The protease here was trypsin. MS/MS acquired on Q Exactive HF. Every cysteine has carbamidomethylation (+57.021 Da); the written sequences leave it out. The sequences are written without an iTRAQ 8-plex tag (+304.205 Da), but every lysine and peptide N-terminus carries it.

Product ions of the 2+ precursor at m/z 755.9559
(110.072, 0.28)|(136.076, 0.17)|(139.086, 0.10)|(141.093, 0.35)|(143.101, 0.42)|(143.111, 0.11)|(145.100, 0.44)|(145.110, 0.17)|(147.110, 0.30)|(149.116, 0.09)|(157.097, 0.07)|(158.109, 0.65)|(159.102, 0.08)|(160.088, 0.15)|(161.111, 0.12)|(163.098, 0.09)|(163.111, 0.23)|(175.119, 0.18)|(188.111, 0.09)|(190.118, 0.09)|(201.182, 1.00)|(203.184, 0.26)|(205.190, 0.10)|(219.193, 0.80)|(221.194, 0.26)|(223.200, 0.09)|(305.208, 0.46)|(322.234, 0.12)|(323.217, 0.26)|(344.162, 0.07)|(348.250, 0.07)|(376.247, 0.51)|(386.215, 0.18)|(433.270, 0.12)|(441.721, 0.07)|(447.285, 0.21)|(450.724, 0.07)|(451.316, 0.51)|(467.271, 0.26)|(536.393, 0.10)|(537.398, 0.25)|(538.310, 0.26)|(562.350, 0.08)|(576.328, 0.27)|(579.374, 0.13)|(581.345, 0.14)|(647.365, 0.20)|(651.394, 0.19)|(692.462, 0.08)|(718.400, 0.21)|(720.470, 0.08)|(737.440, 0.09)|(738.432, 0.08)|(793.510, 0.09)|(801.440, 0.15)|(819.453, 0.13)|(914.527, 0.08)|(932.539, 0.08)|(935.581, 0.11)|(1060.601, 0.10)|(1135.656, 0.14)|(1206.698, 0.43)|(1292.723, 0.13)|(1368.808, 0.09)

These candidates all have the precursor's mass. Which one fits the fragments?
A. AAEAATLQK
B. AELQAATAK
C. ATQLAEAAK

Option A, AAEAATLQK.

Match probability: 99%
Ion assignments: a1 = 348.250, b1 = 376.247, b2 = 447.285, y1 = 451.316, y2-NH3 = 562.350, b3 = 576.328, y2 = 579.374, b4 = 647.365, y3 = 692.462, b5 = 718.400, y4 = 793.510, b6-H2O = 801.440, b6 = 819.453, b7-H2O = 914.527, b7 = 932.539, y6 = 935.581, b8 = 1060.601, y8 = 1135.656